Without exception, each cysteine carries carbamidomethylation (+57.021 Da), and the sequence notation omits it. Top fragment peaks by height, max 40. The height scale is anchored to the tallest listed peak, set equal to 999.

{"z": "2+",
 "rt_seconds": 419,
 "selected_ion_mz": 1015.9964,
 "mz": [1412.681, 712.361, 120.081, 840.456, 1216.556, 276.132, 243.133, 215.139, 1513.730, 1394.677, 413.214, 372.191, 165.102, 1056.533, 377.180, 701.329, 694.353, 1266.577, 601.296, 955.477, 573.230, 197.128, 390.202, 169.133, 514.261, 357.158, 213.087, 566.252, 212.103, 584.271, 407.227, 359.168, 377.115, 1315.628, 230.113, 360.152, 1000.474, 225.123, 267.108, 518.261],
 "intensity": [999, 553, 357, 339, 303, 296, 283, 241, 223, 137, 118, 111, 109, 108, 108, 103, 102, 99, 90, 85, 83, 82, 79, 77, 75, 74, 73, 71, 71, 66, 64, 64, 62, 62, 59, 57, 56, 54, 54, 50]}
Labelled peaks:
y3 +HEK 413.21
y4 +T 514.26
y6 +PT 712.36
y7 +K 840.46
y8 +D 955.48
y9 +T 1056.53
y10 +C 1216.56
y11 +V 1315.63
y12 +P 1412.68
y13 +T 1513.73
b2 +EL 243.13
b3 +F 390.20
b4 +Q 518.26
y6-H2O 694.35
y12-H2O 1394.68
b2-H2O 225.12
b3-H2O 372.19
b5-H2O 601.30
a2 215.14
int PV-CO 169.13
int PV 197.13
int QT-H2O 212.10
int QT 230.11
int HE 267.11
int FQ 276.13
int PVC 357.16
int FQT-H2O 359.17
int CTD 377.12
int FQT 377.18
int PTTHE 566.25
int PVCTD 573.23
int PVCTDK 701.33
imm. F 120.08
Putative peptide: ELFQTPVCTDKPTTHEK, probability 99%
Chemical formula: C88H139N23O30S
Matched intensity: 91%
Backbone bonds with an ion: 12 of 16
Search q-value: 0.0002
Order not fixed by the main ion series: E1-L2, P12-T13, H15-K17

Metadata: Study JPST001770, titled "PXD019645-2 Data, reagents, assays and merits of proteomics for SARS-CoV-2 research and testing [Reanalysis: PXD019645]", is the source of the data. Digestion was done with trypsin. Instrument of acquisition: Orbitrap Fusion Lumos.